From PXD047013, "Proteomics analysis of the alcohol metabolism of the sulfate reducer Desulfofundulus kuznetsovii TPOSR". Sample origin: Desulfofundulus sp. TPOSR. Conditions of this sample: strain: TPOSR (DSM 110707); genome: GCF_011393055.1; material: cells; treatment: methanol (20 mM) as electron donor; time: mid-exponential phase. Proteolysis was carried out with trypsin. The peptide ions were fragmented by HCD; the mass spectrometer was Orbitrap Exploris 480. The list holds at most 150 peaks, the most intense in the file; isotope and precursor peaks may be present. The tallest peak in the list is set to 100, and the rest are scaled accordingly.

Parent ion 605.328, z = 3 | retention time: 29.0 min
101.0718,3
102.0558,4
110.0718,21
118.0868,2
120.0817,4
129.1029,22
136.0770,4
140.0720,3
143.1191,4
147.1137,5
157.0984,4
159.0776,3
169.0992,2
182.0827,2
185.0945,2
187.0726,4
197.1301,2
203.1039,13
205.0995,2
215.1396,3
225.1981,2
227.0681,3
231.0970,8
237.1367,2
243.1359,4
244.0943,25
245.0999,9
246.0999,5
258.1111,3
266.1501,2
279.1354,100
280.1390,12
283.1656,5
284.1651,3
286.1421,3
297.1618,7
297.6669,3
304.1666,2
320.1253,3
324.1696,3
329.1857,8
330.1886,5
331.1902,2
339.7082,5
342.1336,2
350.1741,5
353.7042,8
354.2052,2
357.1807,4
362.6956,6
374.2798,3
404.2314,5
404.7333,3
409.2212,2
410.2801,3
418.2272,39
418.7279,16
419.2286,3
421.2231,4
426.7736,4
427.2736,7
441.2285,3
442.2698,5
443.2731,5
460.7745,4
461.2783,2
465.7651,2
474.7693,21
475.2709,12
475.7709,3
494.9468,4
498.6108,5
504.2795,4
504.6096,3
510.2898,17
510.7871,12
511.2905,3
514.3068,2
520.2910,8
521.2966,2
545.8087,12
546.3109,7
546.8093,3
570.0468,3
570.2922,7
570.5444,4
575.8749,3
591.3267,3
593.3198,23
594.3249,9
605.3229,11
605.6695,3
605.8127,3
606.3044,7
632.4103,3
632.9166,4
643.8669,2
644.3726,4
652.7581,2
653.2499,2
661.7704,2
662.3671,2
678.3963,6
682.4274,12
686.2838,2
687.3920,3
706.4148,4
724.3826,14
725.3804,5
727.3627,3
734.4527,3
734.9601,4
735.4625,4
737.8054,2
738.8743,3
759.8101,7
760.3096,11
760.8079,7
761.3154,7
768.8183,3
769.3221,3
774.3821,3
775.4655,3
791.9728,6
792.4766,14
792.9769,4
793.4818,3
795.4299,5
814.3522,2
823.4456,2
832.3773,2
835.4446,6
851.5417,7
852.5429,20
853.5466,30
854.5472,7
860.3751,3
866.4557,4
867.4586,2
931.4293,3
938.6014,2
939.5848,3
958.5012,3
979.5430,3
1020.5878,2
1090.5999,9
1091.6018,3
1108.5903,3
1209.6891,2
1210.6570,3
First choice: ERLGHIELAAPVSHVW (0.90)
Modified residues: none
Molecular formula: C83H128N24O22
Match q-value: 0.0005
Precursor neutral mass: 1812.962 Da
Residues whose order the peaks leave open: E1-H5, P11-V12
Interpreted peaks: 205.0995 y1 | 304.1666 y2 | 441.2285 y3 | 724.3826 y6 | 362.6956 y6++ | 795.4299 y7 | 866.4557 y8 | 979.5430 y9 | 1108.5903 y10 | 593.3198 b5 | 297.1618 b5++ | 706.4148 b6 | 353.7042 b6++ | 835.4446 b7 | 418.2272 b7++ | 474.7693 b8++ | 510.2898 b9++ | 1090.5999 b10 | 545.8087 b10++ | 643.8669 b12++ | 687.3920 b13++ | 409.2212 b7-H2O++ | 465.7651 b8-H2O++ | 102.0558 a1 | 266.1501 internal-PVS-H2O | 284.1651 internal-PVS | 324.1696 internal-VSH | 421.2231 internal-PVSH | 520.2910 internal-PVSHV | 110.0718 immonium H | 354.2052 b6++ iso1 | 418.7279 b7++ iso1 | 419.2286 b7++ iso2 | 475.2709 b8++ iso1 | 475.7709 b8++ iso2 | 510.7871 b9++ iso1 | 511.2905 b9++ iso2 | 521.2966 internal-PVSHV iso1 | 546.3109 b10++ iso1 | 546.8093 b10++ iso2 | 594.3249 b5 iso1 | 725.3804 y6 iso1 | 867.4586 y8 iso1 | 1091.6018 b10 iso1